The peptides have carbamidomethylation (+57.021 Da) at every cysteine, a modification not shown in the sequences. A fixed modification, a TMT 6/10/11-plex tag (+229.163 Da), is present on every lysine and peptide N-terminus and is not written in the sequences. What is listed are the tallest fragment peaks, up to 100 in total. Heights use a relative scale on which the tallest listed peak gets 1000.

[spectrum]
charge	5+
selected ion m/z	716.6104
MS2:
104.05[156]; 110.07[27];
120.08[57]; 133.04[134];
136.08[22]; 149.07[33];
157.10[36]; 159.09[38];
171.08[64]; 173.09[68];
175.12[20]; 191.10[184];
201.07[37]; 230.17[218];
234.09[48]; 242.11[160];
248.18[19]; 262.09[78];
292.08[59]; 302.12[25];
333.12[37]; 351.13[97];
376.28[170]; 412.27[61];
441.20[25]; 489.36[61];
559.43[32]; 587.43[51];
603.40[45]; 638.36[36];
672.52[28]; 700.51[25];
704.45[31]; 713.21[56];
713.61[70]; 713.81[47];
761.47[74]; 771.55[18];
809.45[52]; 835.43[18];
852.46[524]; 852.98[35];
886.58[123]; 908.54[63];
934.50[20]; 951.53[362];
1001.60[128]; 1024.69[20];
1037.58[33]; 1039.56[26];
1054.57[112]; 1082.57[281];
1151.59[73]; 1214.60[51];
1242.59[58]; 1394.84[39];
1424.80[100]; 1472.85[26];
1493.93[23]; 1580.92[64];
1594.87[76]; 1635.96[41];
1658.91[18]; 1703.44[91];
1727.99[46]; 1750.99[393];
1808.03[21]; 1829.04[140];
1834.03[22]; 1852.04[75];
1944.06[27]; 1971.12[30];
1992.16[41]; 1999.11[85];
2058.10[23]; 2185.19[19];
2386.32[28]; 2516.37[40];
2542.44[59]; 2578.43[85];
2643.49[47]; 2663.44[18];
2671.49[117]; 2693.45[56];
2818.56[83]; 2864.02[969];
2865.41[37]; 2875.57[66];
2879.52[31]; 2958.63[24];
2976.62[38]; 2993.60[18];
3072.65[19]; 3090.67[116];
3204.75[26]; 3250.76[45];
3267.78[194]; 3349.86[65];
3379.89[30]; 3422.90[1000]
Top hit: KIADDKYNDTFWKEFGTNIK, 99%
Mods: only the fixed ones | Formula: C152[13C]20H265N32[15N]5O44 | Theoretical neutral mass: 3578.0159 Da | Precursor error: -0.1 ppm | Bond coverage: 18 of 19 | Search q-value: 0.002 | Organism: Homo sapiens | Precursor neutral mass: 3578.016 Da
Peak assignments: {"imm. F": 120.08, "imm. Y": 136.08, "imm. W": 159.09, "whole tag": 230.17, "y1": 376.28, "y2": 489.36, "a1": 559.43, "b1": 587.43, "y3": 603.40, "a2": 672.52, "b2": 700.51, "y4": 704.45, "precursor-17(5+)": 713.21, "y5": 761.47, "b3": 771.55, "b4": 886.58, "y6": 908.54, "b5": 1001.60, "y7": 1037.58, "y8": 1394.84, "y9": 1580.92, "b8": 1635.96, "y10": 1727.99, "b9": 1750.99, "y11": 1829.04, "b10-18": 1834.03, "b10": 1852.04, "y12": 1944.06, "a11": 1971.12, "b11": 1999.11, "y13": 2058.10, "b12": 2185.19, "b13": 2542.44, "y15": 2578.43, "a14": 2643.49, "b14": 2671.49, "y16": 2693.45, "b15": 2818.56, "b16": 2875.57, "y18": 2879.52, "b17-18": 2958.63, "b17": 2976.62, "b18-18": 3072.65, "b18": 3090.67}

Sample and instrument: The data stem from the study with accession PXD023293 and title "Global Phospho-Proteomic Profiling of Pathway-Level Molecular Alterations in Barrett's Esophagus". The sample derives from Homo sapiens. The sample: material: esophageal biopsy; multiplexed: Barrett's esophagus, paired adjacent normal and non-Barrett's control biopsies. Proteins were proteolysed with trypsin. MS/MS acquired on Q Exactive HF-X. Peaks come from MaxQuant's processed lists, in which most multiply charged fragments are given as 1+.